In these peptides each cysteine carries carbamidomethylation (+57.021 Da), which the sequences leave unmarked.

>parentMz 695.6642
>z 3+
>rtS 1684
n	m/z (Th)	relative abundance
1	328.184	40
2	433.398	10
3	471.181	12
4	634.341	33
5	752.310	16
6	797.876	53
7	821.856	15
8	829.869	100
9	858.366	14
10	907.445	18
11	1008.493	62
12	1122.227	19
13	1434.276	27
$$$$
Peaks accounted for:
| m/z | ion |
|---|---|
| 634.341 | y5 |
| 907.445 | y8 +SAD |
| 1008.493 | y9 +T |
| 829.869 | y14++ |
| 328.184 | b3 +LVD |
Possible sequences:
#1 LVDVPEM[+15.9949]NYTSADQPHPR - high, 90%
Share of listed intensity explained: 60%
Precursor neutral mass: 2083.971 Da
Order taken from the database: L1-D3, P5-Y9, S11-D13, Q14-R18

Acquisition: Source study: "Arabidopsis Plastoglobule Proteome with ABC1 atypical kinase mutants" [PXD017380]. This sample is of Arabidopsis thaliana origin. Experimental condition: strain: Col-0; time: 2.5 weeks growth; medium: soil, 16 hour photoperiod. Digest: trypsin. The measurements were made on Q Exactive.